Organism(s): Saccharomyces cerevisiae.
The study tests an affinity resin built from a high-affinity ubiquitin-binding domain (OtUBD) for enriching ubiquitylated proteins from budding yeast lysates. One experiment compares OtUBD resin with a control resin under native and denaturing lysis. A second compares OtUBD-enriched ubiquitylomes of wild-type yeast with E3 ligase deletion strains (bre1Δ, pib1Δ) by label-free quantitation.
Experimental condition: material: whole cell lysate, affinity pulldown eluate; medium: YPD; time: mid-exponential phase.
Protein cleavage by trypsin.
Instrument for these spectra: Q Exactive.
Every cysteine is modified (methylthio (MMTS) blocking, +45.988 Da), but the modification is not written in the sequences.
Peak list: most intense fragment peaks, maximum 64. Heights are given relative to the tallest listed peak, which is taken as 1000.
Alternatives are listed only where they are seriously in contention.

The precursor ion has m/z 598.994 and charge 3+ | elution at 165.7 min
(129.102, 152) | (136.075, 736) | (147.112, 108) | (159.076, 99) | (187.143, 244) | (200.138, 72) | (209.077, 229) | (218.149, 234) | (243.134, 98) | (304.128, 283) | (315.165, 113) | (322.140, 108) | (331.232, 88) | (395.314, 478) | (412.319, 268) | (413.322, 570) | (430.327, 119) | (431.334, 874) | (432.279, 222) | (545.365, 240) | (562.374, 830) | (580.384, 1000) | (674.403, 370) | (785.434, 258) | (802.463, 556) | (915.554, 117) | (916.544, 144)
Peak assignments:
129.102,y1-H2O
136.075,imm Y
147.112,y1
159.076,b2
200.138,y2-H2O
218.149,y2
304.128,b3-H2O
315.165,internal-LSN
322.140,b3
331.232,y3
432.279,y4
545.365,y5
674.403,y6
785.434,y7-NH3
802.463,y7
915.554,y8
Peptide matches:
  GTYMLSNLLQELTIAK (99%)
Mods: none
Chemical formula: C80H135N19O25S
Calculated mass: 1793.9597 Da
Explained intensity: 44%
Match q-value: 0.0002